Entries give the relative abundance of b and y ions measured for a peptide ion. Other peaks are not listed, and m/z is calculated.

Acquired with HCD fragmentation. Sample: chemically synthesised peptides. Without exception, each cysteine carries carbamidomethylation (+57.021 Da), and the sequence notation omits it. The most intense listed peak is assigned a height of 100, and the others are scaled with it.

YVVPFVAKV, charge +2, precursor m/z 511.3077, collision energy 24
246.181 [3](y2+) 263.139 [86](b2+) 317.218 [2](y3+)
330.708 [12](y6++) 362.207 [27](b3+) 380.242 [19](y7++)
416.287 [1](y4+) 563.355 [2](y5+) 660.408 [100](y6+)
705.397 [1](b6+) 759.476 [63](y7+) 776.434 [2](b7+)
858.545 [6](y8+)

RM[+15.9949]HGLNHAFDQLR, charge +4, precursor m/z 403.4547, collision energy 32
175.119 [29](y1+) 221.105 [15](b3++) 249.616 [7](b4++)
288.142 [13](b7+++) 288.203 [17](y2+) 304.144 [5](b2+)
306.158 [6](b5++) 311.821 [2](b8+++) 339.682 [4](y5++)
363.179 [33](b6++) 416.262 [65](y3+) 431.709 [35](b7++)
436.558 [1](y11+++) 441.203 [6](b3+) 443.730 [10](y7++)
467.227 [6](b8++) 498.224 [6](b4+) 500.752 [5](y8++)
531.289 [80](y4+) 557.294 [2](y9++) 585.804 [11](y10++)
598.275 [2](b10++) 611.308 [9](b5+) 678.357 [100](y5+)
725.351 [33](b6+) 749.394 [32](y6+) 886.453 [4](y7+)

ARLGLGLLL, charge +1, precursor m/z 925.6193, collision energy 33
228.146 [67](b2+) 245.186 [27](y2+) 398.251 [13](b4+)
511.335 [27](b5+) 568.357 [27](b6+) 585.397 [7](y6+)
681.441 [60](b7+) 698.481 [20](y7+) 794.525 [100](b8+)
854.582 [13](y8+)